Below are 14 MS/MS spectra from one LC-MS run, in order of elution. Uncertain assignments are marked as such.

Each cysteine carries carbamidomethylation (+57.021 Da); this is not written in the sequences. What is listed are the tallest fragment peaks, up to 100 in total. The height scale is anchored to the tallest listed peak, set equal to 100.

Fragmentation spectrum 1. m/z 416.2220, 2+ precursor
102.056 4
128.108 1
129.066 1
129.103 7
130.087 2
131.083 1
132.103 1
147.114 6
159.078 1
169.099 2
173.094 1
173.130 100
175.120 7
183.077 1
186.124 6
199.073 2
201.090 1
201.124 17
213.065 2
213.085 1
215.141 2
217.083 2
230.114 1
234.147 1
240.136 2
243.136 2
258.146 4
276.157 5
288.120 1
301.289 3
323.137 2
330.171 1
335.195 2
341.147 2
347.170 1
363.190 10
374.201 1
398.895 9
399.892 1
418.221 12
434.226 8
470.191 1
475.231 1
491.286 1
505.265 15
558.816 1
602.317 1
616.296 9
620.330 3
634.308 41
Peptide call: QTAPASTR, probability 85%
Share of listed intensity explained: 12%
Stretches of unproven order: Q1-T2, A3-P4
Interpreted peaks: 175.120 [y1]; 213.085 [b2-NH3]; 230.114 [b2]; 258.146 [y2-H2O]; 276.157 [y2]; 363.190 [y3]; 434.226 [y4]; 602.317 [y6]

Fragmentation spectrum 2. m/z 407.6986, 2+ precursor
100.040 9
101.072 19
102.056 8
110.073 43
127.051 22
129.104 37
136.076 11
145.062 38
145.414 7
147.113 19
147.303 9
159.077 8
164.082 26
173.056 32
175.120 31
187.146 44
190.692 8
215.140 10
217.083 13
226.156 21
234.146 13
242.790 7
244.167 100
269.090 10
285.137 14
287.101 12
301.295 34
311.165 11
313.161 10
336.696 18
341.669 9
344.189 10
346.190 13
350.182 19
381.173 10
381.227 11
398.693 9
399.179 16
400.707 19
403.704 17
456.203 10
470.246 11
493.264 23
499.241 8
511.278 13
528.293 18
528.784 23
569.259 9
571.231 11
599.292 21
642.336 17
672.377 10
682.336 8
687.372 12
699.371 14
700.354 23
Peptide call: N[Deamidated]GNFHPK, probability 98%
Share of listed intensity explained: 49%
Stretches of unproven order: none
Interpreted peaks: 110.073 [immonium H]; 129.104 [y1-H2O]; 145.062 [a2]; 147.113 [y1]; 173.056 [b2]; 226.156 [y2-H2O]; 244.167 [y2]; 269.090 [b3-H2O]; 285.137 [internal FH]; 287.101 [b3]; 313.161 [y5-NH3++]; 341.669 [y6-NH3++]; 350.182 [y6++]; 381.227 [y3]; 398.693 [prec-H2O++]; 399.179 [prec-NH3++]; 456.203 [internal GNFH]; 511.278 [y4-NH3]; 528.293 [y4]; 571.231 [b5]; 642.336 [y5]; 682.336 [y6-NH3]; 699.371 [y6]

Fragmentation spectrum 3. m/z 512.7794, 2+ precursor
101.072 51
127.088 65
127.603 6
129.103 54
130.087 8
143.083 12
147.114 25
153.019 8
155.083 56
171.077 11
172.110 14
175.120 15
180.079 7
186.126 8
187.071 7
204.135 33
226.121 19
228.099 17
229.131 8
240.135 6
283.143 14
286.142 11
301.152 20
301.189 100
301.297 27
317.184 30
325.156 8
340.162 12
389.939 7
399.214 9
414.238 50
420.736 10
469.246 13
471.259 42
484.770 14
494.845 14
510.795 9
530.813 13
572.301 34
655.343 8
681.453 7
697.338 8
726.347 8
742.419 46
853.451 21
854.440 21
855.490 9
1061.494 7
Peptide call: GPQGLTGPP[Oxidation]GK, probability 70%
Interpreted peaks: 101.072 [immonium Q]; 127.088 [a2]; 129.103 [y1-H2O]; 130.087 [y1-NH3]; 143.083 [internal P[Oxidation]G-CO]; 147.114 [y1]; 155.083 [b2]; 171.077 [internal P[Oxidation]G]; 186.126 [y2-H2O]; 204.135 [y2]; 226.121 [internal PQ]; 283.143 [b3]; 317.184 [y3]; 325.156 [internal GPP[Oxidation]G]; 340.162 [b4]; 414.238 [y4]; 471.259 [y5]; 742.419 [y8]; 853.451 [y9-NH3]; 854.440 [y9-NH3 isotope]

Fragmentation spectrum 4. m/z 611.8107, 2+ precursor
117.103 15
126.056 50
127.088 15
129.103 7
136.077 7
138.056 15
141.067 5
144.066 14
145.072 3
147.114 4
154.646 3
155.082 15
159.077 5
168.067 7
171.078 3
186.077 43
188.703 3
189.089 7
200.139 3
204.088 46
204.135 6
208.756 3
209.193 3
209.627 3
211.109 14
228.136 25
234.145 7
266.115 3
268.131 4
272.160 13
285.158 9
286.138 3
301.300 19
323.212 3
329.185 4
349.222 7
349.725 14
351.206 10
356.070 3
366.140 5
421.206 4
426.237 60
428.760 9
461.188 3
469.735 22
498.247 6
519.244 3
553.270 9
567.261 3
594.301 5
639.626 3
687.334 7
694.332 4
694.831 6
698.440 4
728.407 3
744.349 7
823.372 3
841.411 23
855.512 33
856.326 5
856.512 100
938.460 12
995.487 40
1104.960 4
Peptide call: VQGPPGPAGEEGK, probability 99%
Share of listed intensity explained: 26%
Stretches of unproven order: V1-Q2, P7-A8, G9-E11
Interpreted peaks: 129.103 [y1-H2O]; 147.114 [y1]; 200.139 [a2]; 204.135 [y2]; 211.109 [b2-NH3]; 228.136 [b2]; 268.131 [b3-NH3]; 285.158 [b3]; 421.206 [y9++]; 469.735 [y10++]; 498.247 [y11++]; 519.244 [y5]; 553.270 [y12-H2O++]; 687.334 [y7]; 744.349 [y8]; 841.411 [y9]; 938.460 [y10]; 995.487 [y11]

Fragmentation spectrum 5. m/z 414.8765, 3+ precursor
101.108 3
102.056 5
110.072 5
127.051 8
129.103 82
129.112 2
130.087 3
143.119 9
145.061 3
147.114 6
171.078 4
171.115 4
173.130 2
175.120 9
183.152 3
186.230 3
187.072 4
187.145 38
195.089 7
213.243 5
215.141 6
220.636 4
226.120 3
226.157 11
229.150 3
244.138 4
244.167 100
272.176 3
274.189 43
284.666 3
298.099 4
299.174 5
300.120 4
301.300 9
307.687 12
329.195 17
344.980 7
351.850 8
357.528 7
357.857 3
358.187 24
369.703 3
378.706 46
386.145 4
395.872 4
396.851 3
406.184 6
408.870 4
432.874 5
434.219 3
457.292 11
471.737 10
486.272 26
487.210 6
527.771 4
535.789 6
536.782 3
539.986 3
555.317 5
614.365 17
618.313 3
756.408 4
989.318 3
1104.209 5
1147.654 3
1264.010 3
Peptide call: GDKGEP[Oxidation]GEKGPR, probability 70%
Interpreted peaks: 101.108 [immonium K]; 102.056 [immonium E]; 129.112 [immonium R]; 145.061 [a2]; 171.078 [b4-NH3++]; 175.120 [y1]; 220.636 [y4-NH3++]; 229.150 [y4++]; 272.176 [y2]; 284.666 [y5-H2O++]; 300.120 [internal GEP[Oxidation]]; 329.195 [y3]; 357.528 [y10+++]; 357.857 [y10+++ isotope]; 369.703 [y7-H2O++]; 378.706 [y7++]; 395.872 [y11+++]; 408.870 [prec-H2O+++]; 434.219 [y8-H2O++]; 457.292 [y4]; 471.737 [y9++]; 487.210 [b5]; 535.789 [y10++]; 756.408 [y7]

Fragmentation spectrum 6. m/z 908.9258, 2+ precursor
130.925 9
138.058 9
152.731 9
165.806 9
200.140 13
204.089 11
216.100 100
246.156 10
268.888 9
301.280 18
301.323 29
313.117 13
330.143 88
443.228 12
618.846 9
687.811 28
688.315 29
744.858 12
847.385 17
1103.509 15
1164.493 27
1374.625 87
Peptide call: SQNLPLDSDQESQEAR, probability 90%
Share of listed intensity explained: 73%
Stretches of unproven order: S1-Q2, P5-L6, D7-D9, Q10-E14, A15-R16
Interpreted peaks: 216.100 [b2]; 246.156 [y2]; 313.117 [b3-NH3]; 330.143 [b3]; 443.228 [b4]; 687.811 [y12++]; 688.315 [y12++ isotope]; 847.385 [y7]; 1164.493 [y10]; 1374.625 [y12]

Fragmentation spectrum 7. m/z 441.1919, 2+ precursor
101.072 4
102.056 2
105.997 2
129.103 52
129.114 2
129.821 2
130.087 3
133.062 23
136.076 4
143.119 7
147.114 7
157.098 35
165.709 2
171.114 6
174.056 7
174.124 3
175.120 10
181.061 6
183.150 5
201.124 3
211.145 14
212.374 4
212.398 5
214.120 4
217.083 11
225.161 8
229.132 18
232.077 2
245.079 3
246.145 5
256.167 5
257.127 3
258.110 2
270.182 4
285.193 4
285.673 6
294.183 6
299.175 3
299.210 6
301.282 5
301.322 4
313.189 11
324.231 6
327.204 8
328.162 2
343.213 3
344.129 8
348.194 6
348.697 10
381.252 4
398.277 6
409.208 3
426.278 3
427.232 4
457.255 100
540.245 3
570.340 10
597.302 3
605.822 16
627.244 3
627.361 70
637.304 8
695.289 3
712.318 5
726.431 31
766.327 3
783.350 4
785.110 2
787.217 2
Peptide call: DEPMDFK, probability 90%
Share of listed intensity explained: 15%
Stretches of unproven order: D1-E2
Interpreted peaks: 102.056 [immonium E]; 129.103 [y1-H2O]; 130.087 [y1-NH3]; 147.114 [y1]; 217.083 [a2]; 245.079 [b2]; 294.183 [y2]; 409.208 [y3]; 540.245 [y4]; 637.304 [y5]

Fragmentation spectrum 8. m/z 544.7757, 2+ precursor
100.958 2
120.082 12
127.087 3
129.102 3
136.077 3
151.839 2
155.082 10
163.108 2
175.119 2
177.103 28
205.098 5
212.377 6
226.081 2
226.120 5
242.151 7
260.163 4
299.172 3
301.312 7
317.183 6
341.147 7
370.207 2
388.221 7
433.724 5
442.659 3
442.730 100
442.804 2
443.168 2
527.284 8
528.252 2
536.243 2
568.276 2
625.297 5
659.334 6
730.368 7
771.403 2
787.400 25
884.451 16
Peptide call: GFPGADGVAGP[Oxidation]K, probability 75%
Interpreted peaks: 120.082 [immonium F]; 127.087 [internal PG-CO]; 129.102 [y1-H2O]; 155.082 [internal PG]; 177.103 [a2]; 205.098 [b2]; 226.120 [internal PGA]; 242.151 [y2-H2O]; 260.163 [y2]; 299.172 [y3-H2O]; 317.183 [y3]; 341.147 [internal PGAD]; 370.207 [y4-H2O]; 388.221 [y4]; 433.724 [y10-H2O++]; 442.730 [y10++]; 527.284 [y6-NH3]; 659.334 [y7]; 730.368 [y8]; 787.400 [y9]; 884.451 [y10]

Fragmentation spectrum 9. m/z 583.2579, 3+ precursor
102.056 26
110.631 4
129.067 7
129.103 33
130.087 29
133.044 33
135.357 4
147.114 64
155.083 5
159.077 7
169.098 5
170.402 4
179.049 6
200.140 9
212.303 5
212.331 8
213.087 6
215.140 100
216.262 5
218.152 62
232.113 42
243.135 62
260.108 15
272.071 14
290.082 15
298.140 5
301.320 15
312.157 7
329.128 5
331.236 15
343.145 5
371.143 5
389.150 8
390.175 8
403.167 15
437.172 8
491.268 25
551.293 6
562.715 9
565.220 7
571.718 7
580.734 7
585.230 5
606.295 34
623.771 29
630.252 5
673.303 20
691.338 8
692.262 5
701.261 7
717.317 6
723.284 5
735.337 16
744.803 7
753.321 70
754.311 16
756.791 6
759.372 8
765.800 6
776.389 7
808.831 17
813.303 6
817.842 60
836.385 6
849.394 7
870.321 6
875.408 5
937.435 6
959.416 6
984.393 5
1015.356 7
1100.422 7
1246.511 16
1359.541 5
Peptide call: IECVSAETTEDCIAK with a sodium ion in place of a proton (+21.982 Da); the site is not settled, probability 90%
Interpreted peaks: 102.056 [immonium E]; 129.103 [y1-H2O]; 130.087 [y1-NH3]; 133.044 [immonium C(cam)]; 147.114 [y1]; 159.077 [internal SA]; 200.140 [y2-H2O]; 215.140 [a2]; 218.152 [y2]; 232.113 [internal CV-CO]; 243.135 [b2]; 260.108 [internal CV]; 272.071 [internal EC-H2O]; 290.082 [internal EC]; 331.236 [y3]; 371.143 [internal ECV-H2O]; 389.150 [internal ECV]; 403.167 [b3]; 491.268 [y4]; 606.295 [y5]; 623.771 [y11++]; 673.303 [y12++]; 735.337 [y6]; 744.803 [y13-NH3++]; 753.321 [y13++]; 808.831 [y14-H2O++]; 817.842 [y14++]; 836.385 [y7]; 937.435 [y8]

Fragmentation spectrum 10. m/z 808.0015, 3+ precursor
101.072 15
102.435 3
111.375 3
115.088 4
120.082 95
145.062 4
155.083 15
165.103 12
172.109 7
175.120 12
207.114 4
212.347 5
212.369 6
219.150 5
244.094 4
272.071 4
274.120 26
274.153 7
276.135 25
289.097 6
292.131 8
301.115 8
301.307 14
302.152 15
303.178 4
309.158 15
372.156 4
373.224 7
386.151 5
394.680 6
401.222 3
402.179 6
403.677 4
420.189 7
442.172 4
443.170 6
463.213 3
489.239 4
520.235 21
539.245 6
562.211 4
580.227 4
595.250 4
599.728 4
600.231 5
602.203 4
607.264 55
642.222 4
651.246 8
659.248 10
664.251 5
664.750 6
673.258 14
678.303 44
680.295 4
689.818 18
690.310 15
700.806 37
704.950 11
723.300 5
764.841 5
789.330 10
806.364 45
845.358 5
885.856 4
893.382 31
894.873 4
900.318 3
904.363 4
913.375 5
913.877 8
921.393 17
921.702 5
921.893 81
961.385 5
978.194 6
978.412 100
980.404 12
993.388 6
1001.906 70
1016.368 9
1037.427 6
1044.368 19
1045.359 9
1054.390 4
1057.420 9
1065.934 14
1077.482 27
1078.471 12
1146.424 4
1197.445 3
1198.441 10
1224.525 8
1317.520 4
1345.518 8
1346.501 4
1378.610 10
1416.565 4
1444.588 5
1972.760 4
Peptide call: no confident match

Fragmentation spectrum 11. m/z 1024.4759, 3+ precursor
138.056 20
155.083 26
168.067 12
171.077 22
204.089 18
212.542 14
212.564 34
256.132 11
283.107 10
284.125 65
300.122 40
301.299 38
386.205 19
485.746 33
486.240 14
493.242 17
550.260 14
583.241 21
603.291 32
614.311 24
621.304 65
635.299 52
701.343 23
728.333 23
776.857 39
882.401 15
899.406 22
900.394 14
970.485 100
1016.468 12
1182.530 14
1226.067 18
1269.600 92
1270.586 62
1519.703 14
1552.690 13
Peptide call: GPP[Oxidation]GPAGAP[Oxidation]GPQGFQGNPGEP[Oxidation]GEP[Oxidation]GVSGPMGPR, probability 35%
Interpreted peaks: 155.083 [b2]; 171.077 [internal P[Oxidation]G]; 284.125 [internal PGE]; 300.122 [internal GEP[Oxidation]]; 485.746 [y10++]; 486.240 [y10++ isotope]; 493.242 [b6]; 550.260 [b7]; 583.241 [internal PGEP[Oxidation]GE]; 603.291 [b8-H2O]; 614.311 [y6]; 621.304 [b8]; 635.299 [y13++]; 701.343 [y7]; 728.333 [y15++]; 776.857 [y16++]; 970.485 [y10]; 1016.468 [b12]; 1226.067 [y25++]; 1269.600 [y13]; 1270.586 [y13 isotope]; 1519.703 [b17]; 1552.690 [y16]

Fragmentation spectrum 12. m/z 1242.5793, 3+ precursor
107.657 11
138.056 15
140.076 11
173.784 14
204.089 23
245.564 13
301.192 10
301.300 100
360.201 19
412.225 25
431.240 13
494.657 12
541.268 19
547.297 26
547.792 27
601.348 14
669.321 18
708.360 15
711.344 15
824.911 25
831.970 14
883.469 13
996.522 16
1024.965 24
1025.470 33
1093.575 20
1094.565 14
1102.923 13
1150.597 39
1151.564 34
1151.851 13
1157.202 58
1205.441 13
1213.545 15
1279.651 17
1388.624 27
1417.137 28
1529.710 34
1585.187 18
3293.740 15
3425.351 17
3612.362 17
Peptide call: AGEP[Oxidation]GLQGP[Oxidation]AGPP[Oxidation]GEKGEP[Oxidation]GDDGPSGAEGPP[Oxidation]GPQGLAGQR, probability 15%; or AGEP[Oxidation]GLQGPAGP[Oxidation]P[Oxidation]GEKGEP[Oxidation]GDDGPSGAEGPP[Oxidation]GPQGLAGQR, probability 15%
These differ only in where the modification sits.
Interpreted peaks under the best match: 360.201 [y3]; 412.225 [internal P[Oxidation]GLQ]; 431.240 [y4]; 541.268 [b6]; 547.297 [y11++]; 547.792 [y11++ isotope]; 601.348 [y6]; 669.321 [b7]; 824.911 [y18++]; 883.469 [y9]; 996.522 [y10]; 1024.965 [y22++]; 1025.470 [y22++ isotope]; 1093.575 [y11]; 1094.565 [y11 isotope]; 1150.597 [y12]; 1279.651 [y13]

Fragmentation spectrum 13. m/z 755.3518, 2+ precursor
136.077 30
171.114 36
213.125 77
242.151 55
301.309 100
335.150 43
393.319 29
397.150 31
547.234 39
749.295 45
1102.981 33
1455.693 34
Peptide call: AVALQDYMAPDCR, probability 90%
Share of listed intensity explained: 37%
Stretches of unproven order: A1-V2, L4-A9, P10-D11, C12-R13
Interpreted peaks: 136.077 [immonium Y]; 171.114 [b2]; 242.151 [b3]; 335.150 [y2]; 547.234 [y4]

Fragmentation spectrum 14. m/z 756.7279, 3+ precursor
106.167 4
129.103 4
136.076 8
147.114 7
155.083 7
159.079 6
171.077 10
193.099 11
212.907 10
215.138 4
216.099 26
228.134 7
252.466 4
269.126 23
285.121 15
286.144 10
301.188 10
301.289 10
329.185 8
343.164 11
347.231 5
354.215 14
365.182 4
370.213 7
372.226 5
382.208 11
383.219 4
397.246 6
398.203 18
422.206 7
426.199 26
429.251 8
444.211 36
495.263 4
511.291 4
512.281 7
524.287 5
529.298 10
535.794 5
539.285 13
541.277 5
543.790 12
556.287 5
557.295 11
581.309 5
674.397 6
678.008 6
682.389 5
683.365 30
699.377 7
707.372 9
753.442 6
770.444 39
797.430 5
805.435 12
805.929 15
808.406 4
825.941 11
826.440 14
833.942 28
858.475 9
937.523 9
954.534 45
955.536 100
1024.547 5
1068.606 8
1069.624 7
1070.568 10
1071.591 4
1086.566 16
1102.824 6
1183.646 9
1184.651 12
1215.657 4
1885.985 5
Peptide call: GYPGNIGPVGAAGAP[Oxidation]GPHGPVGPAGK, probability 30%; or GYPGNIGPVGAAGAPGP[Oxidation]HGPVGPAGK, probability 5%
These differ only in where the modification sits.
Interpreted peaks under the best match: 129.103 [y1-H2O]; 136.076 [immonium Y]; 147.114 [y1]; 193.099 [a2]; 354.215 [y4-H2O]; 372.226 [y4]; 429.251 [y5]; 511.291 [y6-NH3]; 543.790 [y12++]; 682.389 [y8]; 683.365 [y24+++]; 707.372 [y17++]; 805.435 [y19++]; 805.929 [y19++ isotope]; 833.942 [y20++]; 1024.547 [y24++]; 1086.566 [y12]

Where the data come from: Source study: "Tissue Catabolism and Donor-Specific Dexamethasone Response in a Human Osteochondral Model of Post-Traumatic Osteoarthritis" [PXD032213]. Source organism: Homo sapiens. Recorded for this sample: material: explant culture medium; clinical group: normal (Collins grade 0-1); treatment: no treatment; time: pooled medium days 3-21; medium: low-glucose phenol red-free DMEM. Digested with trypsin. Spectra were acquired by HCD fragmentation; the instrument was Q Exactive HF-X.